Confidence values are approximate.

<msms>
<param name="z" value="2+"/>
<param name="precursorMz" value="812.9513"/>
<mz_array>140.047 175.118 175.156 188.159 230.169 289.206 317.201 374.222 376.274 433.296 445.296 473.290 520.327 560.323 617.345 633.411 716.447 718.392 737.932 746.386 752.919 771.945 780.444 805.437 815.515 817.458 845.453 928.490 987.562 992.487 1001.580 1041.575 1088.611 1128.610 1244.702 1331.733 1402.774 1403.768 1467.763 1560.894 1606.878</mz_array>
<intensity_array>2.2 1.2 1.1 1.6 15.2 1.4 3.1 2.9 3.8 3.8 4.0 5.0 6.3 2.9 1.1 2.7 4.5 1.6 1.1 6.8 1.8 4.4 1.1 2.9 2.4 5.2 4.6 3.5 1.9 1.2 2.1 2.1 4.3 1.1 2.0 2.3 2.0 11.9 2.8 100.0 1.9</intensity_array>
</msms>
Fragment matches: 376.274: y1 +K[TMT6plex]; 433.296: y2 +G; 520.327: y3 +S; 633.411: y4 +I; 780.444: y5 +M[Oxidation]; 317.201: b1 +[TMT6plex]-S; 374.222: b2 +G; 473.290: b3 +V; 560.323: b4 +S; 617.345: b5 +G; 746.386: b6 +E; 845.453: b7 +V; 992.487: b8 +M[Oxidation]; 716.447: y5-64; 815.515: y6-64; 1001.580: y8-64; 1088.611: y9-64; 1244.702: y11-64; 928.490: b8-64; 1041.575: b9-64; 1128.610: b10-64; 289.206: a1; 445.296: a3; 718.392: a6; 817.458: a7; 230.169: whole tag
Proposed peptides:
#1 [TMT6plex]-SGVSGEVM[Oxidation]ISGK[TMT6plex]	secure, 99%
Error: -1.7 ppm; Cleavages seen: 11 of 11; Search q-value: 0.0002; From protein: Uncharacterized protein (NEMVEDRAFT_v1g241481, A7RY46); Residues: 187-198; Observed mass: 1623.888 Da

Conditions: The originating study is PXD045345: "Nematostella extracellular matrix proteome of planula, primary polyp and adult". Material from Nematostella vectensis was analysed. Conditions of this sample: material: decellularized mesoglea (extracellular matrix). Protease used: trypsin. The instrument in this experiment was Q Exactive.